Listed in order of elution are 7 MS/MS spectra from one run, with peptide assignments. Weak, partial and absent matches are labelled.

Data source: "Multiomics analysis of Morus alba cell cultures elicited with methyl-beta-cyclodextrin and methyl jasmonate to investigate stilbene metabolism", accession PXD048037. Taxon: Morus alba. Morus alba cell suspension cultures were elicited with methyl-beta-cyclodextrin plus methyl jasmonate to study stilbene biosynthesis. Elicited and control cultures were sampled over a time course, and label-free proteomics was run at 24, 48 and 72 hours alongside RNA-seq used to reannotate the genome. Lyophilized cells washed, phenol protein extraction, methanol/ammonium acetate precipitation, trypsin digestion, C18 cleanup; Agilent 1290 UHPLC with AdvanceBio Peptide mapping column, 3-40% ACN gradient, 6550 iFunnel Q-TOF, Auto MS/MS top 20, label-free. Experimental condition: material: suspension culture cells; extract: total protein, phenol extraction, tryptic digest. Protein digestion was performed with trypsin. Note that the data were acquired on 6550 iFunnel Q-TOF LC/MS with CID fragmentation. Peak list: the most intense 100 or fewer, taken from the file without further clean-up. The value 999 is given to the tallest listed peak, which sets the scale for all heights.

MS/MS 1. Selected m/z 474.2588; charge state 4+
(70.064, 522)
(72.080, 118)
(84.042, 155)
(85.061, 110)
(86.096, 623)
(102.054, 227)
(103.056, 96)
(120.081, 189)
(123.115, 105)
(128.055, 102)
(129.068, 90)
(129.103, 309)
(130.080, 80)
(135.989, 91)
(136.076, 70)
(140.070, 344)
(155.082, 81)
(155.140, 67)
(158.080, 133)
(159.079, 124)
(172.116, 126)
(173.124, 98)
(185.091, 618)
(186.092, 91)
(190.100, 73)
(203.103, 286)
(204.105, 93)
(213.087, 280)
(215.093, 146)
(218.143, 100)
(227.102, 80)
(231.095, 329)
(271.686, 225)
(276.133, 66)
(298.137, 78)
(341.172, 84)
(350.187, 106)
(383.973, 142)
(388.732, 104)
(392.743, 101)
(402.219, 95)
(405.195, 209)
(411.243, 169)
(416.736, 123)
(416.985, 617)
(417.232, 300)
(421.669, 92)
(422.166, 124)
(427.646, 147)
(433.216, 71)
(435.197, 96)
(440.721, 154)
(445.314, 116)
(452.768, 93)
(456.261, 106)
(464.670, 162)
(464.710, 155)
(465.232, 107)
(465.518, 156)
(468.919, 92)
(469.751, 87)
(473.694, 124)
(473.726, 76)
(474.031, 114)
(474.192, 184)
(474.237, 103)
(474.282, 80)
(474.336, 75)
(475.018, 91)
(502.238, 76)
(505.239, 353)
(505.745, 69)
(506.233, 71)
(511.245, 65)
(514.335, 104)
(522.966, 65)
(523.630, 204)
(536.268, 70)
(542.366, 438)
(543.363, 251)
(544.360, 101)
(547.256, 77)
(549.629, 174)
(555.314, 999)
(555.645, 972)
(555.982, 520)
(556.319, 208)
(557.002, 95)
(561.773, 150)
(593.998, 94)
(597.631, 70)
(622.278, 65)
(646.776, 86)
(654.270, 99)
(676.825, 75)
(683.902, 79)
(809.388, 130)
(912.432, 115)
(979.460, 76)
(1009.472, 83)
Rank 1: no confident match

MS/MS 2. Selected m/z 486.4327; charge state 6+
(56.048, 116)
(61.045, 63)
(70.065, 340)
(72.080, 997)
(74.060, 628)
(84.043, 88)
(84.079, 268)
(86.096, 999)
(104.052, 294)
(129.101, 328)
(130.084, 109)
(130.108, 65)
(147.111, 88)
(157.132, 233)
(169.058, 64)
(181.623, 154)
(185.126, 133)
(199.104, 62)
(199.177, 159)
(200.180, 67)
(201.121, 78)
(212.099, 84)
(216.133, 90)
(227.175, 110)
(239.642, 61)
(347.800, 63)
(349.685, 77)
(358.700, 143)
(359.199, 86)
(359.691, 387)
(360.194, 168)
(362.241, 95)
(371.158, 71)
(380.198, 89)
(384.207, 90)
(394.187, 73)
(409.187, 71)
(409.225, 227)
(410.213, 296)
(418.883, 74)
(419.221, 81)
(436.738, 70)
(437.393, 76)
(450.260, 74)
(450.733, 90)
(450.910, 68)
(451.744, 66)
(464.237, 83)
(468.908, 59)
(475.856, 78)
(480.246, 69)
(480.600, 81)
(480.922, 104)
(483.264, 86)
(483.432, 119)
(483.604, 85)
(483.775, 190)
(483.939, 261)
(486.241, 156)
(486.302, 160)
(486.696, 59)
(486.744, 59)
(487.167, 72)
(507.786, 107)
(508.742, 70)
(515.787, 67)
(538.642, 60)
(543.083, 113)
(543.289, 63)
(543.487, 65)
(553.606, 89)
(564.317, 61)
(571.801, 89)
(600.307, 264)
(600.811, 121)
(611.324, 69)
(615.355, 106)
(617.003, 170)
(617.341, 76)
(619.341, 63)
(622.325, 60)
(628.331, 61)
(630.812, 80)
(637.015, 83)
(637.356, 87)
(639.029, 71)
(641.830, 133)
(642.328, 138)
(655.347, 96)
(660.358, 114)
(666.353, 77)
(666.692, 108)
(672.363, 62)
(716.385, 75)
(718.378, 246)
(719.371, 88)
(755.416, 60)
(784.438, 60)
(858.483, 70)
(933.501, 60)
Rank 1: ALNDHHVLLEGTLLKPN[Deamidated]MVTPGSEAKK
Assignment confidence: very weak, 25%
Other contenders: ALNDHHVLLEGTLLKPNMVTPGSEAKK picked at isotope +1 - very weak, 20%
Assignments, assuming the first: immonium P 70.065, immonium V 72.080, y1++ 74.060, immonium E-H2O 84.043, immonium K-NH3 84.079, immonium L/I 86.096, immonium M 104.052, y1-H2O+ 129.101, y1-NH3+ 130.084, y1+ 147.111, a2+ 157.132, b2+ 185.126, internal-VT 201.121, internal-LL 227.175, y7++ 358.700, y7++ iso1 359.199, internal-PGSE 371.158, y8++ 409.225, y24^6 436.738, b8++ 450.733, parent-H2O^6 483.432, parent-H2O^6 iso1 483.604, parent-H2O^6 iso2 483.775, parent-H2O^6 iso3 483.939, y15+++ 538.642, b10++ 571.801, b11++ 600.307, b11++ iso1 600.811, y6+ 619.341, b12-H2O++ 641.830, b12-NH3++ 642.328, b18+++ 666.692, y7+ 716.385, b14-NH3++ 755.416

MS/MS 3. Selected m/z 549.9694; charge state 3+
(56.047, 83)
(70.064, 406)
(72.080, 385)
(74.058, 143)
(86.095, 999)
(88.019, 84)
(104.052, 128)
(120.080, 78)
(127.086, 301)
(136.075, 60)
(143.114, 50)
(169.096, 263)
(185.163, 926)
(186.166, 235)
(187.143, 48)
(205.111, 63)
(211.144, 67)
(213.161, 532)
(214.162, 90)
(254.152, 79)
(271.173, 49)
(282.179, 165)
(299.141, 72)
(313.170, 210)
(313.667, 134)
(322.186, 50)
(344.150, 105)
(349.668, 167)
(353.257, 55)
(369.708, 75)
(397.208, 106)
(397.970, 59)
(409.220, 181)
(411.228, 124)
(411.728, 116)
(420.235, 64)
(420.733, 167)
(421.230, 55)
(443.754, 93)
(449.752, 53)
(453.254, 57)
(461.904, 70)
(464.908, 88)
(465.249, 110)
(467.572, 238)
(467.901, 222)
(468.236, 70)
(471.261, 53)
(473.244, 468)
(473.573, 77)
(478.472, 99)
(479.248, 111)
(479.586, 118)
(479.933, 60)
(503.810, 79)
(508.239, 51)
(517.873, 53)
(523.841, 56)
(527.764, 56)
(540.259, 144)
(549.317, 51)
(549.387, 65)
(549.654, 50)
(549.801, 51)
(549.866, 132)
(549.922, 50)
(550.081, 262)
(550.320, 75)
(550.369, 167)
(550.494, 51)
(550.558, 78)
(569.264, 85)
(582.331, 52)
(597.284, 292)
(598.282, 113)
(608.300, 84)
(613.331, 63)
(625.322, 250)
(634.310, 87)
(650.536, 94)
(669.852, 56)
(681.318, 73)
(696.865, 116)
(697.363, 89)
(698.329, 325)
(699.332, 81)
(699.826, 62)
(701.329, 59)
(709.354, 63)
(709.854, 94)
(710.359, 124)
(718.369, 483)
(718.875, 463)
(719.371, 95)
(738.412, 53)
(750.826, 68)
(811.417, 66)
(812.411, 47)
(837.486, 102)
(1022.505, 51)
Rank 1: VLPS[Formyl]LNGKLTGM[Oxidation]AFR
Assignment confidence: moderate, 70%
Other contenders: VLPSLNGK[Formyl]LTGM[Oxidation]AFR - very weak, 15%
Assignments, assuming the first: immonium P 70.064, immonium V 72.080, immonium L/I 86.095, immonium M 104.052, immonium F 120.080, a2+ 185.163, a2+ iso1 186.166, internal-LP 211.144, b2+ 213.161, b2+ iso1 214.162, y5++ 299.141, y2+ 322.186, y6++ 349.668, y7-H2O++ 397.208, y13+++ 479.248, y13+++ iso1 479.586, y4+ 540.259, y5+ 597.284, y12++ 669.852, y6+ 698.329, y6+ iso1 699.332, y13-H2O++ 709.354, y13-NH3++ 709.854, y13-NH3++ iso1 710.359, y13++ 718.369, y13++ iso1 718.875, y13++ iso2 719.371, y7+ 811.417, b8+ 837.486

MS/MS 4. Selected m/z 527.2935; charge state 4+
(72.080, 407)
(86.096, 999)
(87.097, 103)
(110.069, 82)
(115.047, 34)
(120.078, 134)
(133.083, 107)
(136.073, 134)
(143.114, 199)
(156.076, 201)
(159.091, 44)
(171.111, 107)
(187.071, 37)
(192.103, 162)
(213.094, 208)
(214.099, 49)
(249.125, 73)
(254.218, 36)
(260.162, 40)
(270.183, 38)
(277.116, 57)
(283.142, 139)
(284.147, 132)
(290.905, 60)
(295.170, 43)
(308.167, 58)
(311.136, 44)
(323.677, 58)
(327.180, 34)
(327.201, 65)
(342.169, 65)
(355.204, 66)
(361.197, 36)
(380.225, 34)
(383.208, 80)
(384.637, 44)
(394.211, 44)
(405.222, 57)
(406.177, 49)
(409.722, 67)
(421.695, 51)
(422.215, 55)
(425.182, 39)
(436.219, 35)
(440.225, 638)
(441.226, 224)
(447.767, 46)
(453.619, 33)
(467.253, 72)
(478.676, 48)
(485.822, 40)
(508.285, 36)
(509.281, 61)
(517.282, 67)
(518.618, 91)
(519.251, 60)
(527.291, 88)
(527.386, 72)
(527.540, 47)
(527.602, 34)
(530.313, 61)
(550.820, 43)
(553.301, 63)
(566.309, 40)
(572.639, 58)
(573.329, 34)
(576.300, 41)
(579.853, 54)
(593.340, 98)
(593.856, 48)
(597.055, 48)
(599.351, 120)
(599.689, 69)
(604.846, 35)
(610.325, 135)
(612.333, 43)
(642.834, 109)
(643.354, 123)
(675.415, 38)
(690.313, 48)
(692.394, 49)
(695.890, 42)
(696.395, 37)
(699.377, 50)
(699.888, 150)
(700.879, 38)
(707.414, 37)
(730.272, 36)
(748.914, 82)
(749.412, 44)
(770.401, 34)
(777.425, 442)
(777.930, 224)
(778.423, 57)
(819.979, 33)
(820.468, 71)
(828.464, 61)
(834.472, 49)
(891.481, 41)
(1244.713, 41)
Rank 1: YFGLDKPGLHVGIVGLGGLGH
Assignment confidence: very strong, 99%
Theoretical neutral mass: 2105.1422 Da | Specificity: one end was not made by the enzyme | Order not shown by the fragments: Y1-F2, G3-G12, G18-L19
Assignments: immonium V 72.080, immonium L/I 86.096, immonium H 110.069, immonium F 120.078, immonium Y 136.073, y1+ 156.076, internal-GL 171.111, y4++ 192.103, y2+ 213.094, y2+ iso1 214.099, a2+ 283.142, y3-H2O+ 308.167, b2+ 311.136, internal-GIVG 327.201, y8++ 355.204, y4+ 383.208, internal-PGLH 405.222, y5+ 440.225, y5+ iso1 441.226, b15+++ 518.618, parent++++ 527.291, parent++++ iso1 527.540, y6+ 553.301, y19+++ 599.351, y19+++ iso1 599.689, y7+ 610.325, b12++ 642.834, b13++ 699.377, b14++ 748.914, b14++ iso1 749.412, b15++ 777.425, b15++ iso1 777.930

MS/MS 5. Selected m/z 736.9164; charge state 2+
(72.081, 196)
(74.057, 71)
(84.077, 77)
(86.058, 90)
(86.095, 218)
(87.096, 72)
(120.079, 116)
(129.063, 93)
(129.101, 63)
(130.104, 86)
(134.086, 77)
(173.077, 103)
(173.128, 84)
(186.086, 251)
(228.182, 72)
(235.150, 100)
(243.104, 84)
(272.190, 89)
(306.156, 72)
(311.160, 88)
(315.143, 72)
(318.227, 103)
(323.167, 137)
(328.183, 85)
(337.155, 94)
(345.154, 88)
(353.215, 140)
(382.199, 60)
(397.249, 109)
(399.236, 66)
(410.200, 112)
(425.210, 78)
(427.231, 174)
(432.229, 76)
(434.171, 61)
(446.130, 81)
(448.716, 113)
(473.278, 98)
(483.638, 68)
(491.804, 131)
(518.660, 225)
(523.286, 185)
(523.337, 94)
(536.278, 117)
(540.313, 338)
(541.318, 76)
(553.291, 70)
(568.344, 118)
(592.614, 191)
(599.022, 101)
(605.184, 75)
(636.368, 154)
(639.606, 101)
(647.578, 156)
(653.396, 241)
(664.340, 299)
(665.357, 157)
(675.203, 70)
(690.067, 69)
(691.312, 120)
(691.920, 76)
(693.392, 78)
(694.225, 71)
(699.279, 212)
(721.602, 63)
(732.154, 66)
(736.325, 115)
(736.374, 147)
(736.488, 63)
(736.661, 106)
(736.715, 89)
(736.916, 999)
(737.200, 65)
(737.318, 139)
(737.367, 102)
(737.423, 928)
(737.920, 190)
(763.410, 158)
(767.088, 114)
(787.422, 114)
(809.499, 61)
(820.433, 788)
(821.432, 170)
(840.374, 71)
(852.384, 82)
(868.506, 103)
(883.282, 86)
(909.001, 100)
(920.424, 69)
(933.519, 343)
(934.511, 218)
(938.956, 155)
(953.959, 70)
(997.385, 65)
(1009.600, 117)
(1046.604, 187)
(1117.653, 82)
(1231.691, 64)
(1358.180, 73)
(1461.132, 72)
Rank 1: LGANAILGVSLSVCR
Assignment confidence: very strong, 99%
Theoretical neutral mass: 1471.8181 Da | Order not shown by the fragments: L1-A3, S10-L11, S12-R15
Assignments: immonium V 72.081, immonium L/I 86.095, a5+ 399.236, b5-NH3+ 410.200, b5+ 427.231, b6-NH3+ 523.286, b6+ 540.313, b6+ iso1 541.318, b7-NH3+ 636.368, b7+ 653.396, y6+ 664.340, b8-NH3+ 693.392, parent++ 736.916, y7+ 763.410, b9+ 809.499, y8+ 820.433, y8+ iso1 821.432, y9+ 933.519, b11+ 1009.600, y10+ 1046.604, y11+ 1117.653, y12+ 1231.691

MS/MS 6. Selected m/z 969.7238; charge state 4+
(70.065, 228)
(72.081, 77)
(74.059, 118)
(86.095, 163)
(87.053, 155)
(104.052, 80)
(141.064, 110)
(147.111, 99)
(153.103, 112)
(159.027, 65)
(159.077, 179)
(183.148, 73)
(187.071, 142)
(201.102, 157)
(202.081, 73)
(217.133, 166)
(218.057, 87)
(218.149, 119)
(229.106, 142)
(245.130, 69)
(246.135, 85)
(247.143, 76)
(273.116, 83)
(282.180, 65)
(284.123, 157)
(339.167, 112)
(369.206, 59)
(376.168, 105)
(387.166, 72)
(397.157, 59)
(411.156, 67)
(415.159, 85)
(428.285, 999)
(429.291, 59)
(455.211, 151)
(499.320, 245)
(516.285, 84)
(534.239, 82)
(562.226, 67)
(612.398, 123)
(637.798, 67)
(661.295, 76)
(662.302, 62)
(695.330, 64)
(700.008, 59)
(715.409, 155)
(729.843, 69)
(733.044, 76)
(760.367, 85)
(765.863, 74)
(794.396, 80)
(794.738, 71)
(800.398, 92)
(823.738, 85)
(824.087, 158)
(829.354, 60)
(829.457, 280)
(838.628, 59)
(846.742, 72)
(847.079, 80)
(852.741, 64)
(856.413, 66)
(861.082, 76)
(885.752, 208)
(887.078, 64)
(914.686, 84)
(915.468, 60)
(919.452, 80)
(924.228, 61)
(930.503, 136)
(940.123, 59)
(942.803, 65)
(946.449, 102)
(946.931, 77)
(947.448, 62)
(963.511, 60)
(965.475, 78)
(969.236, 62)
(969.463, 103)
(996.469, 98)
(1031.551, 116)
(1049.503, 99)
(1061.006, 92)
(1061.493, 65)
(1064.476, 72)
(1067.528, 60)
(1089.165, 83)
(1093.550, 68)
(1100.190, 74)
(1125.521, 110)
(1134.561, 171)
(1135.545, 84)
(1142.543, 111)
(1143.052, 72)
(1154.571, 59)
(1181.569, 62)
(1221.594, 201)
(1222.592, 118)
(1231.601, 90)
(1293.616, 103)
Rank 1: DAPMFVVGVNEHEYKPELDIVSNASCTTNCLAPLAK
Assignment confidence: very strong, 99%
Theoretical neutral mass: 3874.8580 Da | Order not shown by the fragments: D1-A2, G8-I20, V21-A24, P33-L34
Assignments: immonium P 70.065, immonium V 72.081, y1++ 74.059, immonium L/I 86.095, immonium N 87.053, immonium M 104.052, y1+ 147.111, a2+ 159.077, b2+ 187.071, internal-SN 202.081, internal-NC 218.057, y2+ 218.149, internal-FV 247.143, internal-SNA 273.116, internal-LAP 282.180, b3+ 284.123, internal-PMF 376.168, a4+ 387.166, b4-H2O+ 397.157, b4+ 415.159, y4+ 428.285, y4+ iso1 429.291, internal-PELD 455.211, y5+ 499.320, y10++ 516.285, a5+ 534.239, b5+ 562.226, y6+ 612.398, b6+ 661.295, b6+ iso1 662.302, y14-NH3++ 695.330, y7+ 715.409, b7+ 760.367, y8+ 829.457, b24+++ 885.752, y9+ 930.503, parent-NH3++++ 965.475, y10+ 1031.551, y11+ 1134.561, b20++ 1142.543, b20++ iso1 1143.052, y32+++ 1154.571, y12+ 1221.594, y12+ iso1 1222.592

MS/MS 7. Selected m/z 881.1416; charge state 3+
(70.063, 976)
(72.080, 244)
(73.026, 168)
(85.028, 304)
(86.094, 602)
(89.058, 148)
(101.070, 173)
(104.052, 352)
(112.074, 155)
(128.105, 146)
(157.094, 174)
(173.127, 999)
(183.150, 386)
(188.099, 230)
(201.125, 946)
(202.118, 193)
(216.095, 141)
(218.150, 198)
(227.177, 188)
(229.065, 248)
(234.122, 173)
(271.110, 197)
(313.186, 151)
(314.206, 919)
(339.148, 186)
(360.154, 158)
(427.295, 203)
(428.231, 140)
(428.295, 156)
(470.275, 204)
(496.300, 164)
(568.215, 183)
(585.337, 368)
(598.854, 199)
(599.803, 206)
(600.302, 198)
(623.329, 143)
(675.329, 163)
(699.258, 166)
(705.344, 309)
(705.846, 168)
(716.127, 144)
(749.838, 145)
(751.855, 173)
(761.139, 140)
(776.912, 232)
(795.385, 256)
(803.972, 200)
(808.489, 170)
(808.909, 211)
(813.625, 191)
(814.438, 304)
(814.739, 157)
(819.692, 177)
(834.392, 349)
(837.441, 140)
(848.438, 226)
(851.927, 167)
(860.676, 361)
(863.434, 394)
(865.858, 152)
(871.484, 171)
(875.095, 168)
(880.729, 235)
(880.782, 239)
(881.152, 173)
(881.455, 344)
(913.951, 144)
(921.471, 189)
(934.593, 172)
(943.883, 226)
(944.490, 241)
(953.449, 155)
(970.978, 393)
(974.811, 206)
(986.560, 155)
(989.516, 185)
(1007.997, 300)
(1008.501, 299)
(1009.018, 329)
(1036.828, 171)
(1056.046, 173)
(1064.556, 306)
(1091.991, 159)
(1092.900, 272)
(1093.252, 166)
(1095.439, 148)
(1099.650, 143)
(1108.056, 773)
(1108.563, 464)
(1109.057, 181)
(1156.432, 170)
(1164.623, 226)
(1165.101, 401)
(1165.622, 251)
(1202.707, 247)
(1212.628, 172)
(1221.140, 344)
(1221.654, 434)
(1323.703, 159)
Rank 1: not identified